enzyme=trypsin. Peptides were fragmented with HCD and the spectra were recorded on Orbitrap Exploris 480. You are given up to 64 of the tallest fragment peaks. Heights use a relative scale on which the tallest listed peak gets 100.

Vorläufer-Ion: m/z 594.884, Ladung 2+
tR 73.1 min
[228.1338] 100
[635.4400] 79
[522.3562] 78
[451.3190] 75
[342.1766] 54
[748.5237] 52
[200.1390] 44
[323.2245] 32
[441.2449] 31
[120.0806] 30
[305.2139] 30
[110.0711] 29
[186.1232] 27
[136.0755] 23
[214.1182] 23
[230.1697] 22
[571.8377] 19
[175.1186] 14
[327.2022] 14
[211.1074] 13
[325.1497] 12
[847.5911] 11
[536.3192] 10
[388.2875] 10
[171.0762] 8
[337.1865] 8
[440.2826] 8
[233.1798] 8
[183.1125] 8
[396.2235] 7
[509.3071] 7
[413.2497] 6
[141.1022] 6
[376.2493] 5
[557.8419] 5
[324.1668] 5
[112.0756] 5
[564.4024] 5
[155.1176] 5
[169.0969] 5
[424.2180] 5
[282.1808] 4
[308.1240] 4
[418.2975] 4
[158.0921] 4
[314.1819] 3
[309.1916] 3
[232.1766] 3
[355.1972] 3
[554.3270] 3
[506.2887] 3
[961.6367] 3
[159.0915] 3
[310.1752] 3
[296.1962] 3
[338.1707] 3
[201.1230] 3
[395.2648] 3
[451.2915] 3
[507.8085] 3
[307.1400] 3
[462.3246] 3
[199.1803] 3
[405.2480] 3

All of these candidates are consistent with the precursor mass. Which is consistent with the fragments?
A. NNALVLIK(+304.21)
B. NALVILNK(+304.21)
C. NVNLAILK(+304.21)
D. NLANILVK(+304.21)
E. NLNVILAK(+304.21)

E: NLNVILAK(+304.21).

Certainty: 0.99
Fragment matches: y1 = 451.3190, y2 = 522.3562, y3 = 635.4400, y4 = 748.5237, y5 = 847.5911, y6 = 961.6367, b2 = 228.1338, b3 = 342.1766, b4 = 441.2449, b5 = 554.3270, b2-NH3 = 211.1074, b3-H2O = 324.1668, b3-NH3 = 325.1497, b4-NH3 = 424.2180, b5-H2O = 536.3192, a2 = 200.1390, a3 = 314.1819, a4 = 413.2497, int(NV-CO) = 186.1232, int(NV) = 214.1182, int(LNV) = 327.2022, int(LNVI) = 440.2826, intact tag = 305.2139